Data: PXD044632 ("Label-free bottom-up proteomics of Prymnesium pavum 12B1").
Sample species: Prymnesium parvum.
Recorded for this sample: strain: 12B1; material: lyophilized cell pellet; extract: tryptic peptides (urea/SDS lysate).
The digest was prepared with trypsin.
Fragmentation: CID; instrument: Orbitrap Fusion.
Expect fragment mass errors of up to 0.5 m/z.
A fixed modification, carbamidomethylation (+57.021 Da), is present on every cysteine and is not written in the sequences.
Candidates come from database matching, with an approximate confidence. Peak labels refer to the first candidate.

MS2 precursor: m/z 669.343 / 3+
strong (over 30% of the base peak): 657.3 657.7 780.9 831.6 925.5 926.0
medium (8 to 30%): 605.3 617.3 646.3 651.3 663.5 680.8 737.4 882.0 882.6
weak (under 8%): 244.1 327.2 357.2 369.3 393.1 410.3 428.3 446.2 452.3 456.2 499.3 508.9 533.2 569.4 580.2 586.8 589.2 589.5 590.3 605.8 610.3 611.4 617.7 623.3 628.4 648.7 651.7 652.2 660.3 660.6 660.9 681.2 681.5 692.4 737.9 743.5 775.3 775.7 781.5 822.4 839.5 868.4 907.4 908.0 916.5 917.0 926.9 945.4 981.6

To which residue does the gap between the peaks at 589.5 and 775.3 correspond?
The residue mass of tryptophan (W) is 186.1, which matches the gap of 185.8.

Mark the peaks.
y5 = 589.5, y6 +W = 775.3, y11(2+) = 680.8, y12(2+) +L = 737.4, y13(2+) +S = 780.9, y16(2+) +STT = 925.5, y16(3+) = 617.3, b5 = 446.2, b6 +S = 533.2, b7 +L = 646.3, b5-18 = 428.3, y14(2+) or b15(2+) = 831.6, b16(2+) or y15(2+) = 882.0, precursor-18(3+) = 663.5

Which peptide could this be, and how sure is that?
GVSTTSLDNDIKWPFTPK
Confidence: near certain

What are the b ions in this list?
b5, b6 and b7.